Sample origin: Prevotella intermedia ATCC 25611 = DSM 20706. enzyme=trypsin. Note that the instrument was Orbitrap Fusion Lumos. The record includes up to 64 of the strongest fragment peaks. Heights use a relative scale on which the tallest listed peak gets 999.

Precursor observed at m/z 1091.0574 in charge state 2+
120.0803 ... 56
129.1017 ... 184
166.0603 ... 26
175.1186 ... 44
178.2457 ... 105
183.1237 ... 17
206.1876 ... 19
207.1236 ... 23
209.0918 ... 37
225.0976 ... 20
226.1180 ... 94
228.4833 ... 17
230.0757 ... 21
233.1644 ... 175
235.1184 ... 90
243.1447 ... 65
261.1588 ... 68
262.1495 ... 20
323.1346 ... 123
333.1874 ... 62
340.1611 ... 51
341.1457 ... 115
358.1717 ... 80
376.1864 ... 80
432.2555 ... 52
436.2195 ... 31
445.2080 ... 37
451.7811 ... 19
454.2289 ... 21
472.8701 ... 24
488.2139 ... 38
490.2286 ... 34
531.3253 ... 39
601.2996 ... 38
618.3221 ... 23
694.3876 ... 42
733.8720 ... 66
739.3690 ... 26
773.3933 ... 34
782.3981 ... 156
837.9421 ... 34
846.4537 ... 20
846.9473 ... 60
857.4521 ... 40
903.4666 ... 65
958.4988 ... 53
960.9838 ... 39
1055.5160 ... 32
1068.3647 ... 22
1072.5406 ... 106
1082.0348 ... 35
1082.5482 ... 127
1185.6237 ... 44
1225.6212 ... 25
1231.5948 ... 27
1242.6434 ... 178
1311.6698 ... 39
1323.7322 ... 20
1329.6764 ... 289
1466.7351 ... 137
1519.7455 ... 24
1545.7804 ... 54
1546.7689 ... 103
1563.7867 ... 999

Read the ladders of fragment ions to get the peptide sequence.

The uncharged mass of the precursor at m/z 1091.0574 (2+) is 2180.100 Da.

y fragments, read from the C-terminus, starting with one water and one proton (19.018):
y1 175.1186: +156.1008 = R
y2 262.1495: +87.0309 = S
y3 333.1874: +71.0379 = A
y4 432.2555: +99.0681 = V
y5 531.3253: +99.0698 = V
y6 694.3876: +163.0623 = Y
y7 857.4521: +163.0645 = Y
y8 958.4988: +101.0467 = T
y9 1072.5406: +114.0418 = N
y10 1185.6237: +113.0831 = L/I
y11 1242.6434: +57.0197 = G
y12 1329.6764: +87.0330 = S
y13 1466.7351: +137.0587 = H
y14 1563.7867: +97.0516 = P
Whole peptide (MH+) minus the last y ion: 617.32 = an unread stretch

b ions in order from the N-terminus, measured from a proton (1.007):
b2 261.1588: +260.1515 = a gap, perhaps F + L/I
b3 376.1864: +115.0276 = D
b4 490.2286: +114.0422 = N
b5 618.3221: +128.0935 = K

Sequence with mass gaps: [gap 260.1515]DNKPHSGLNTYYVVASR. L = Leu or Ile.

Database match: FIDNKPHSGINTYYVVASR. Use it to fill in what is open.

260.1515 = FI (calculated 260.152)
Its calculated mass is 2180.101 Da, and the precursor gives 2180.100.

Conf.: firm, 99%
Fragment matches: 1563.79 = y14, 1329.68 = y12, 1242.64 = y11, 233.16 = a2, 782.40 = y14 2+, 1466.74 = y13, 1082.55 = prec-NH3 2+, 1072.54 = y9, 1546.77 = y14-NH3, 235.12 = int. PH, 358.17 = b3-H2O, 376.19 = b3, 261.16 = b2, 733.87 = y13 2+, 243.14 = int. NK, 903.47 = y16 2+, 333.19 = y3, 120.08 = immonium F, 1545.78 = y14-H2O, 958.50 = y8, 432.26 = y4, 175.12 = y1, 1185.62 = y10, 694.39 = y6, 857.45 = y7, 531.33 = y5, 960.98 = y17 2+, 1311.67 = y12-H2O, 601.30 = b5-NH3, 490.23 = b4, 773.39 = y14-H2O 2+, 1055.52 = y9-NH3, 1225.62 = y11-NH3, 618.32 = b5, 207.12 = int. PH-CO, 230.08 = int. DN, 225.10 = int. HS, 262.15 = y2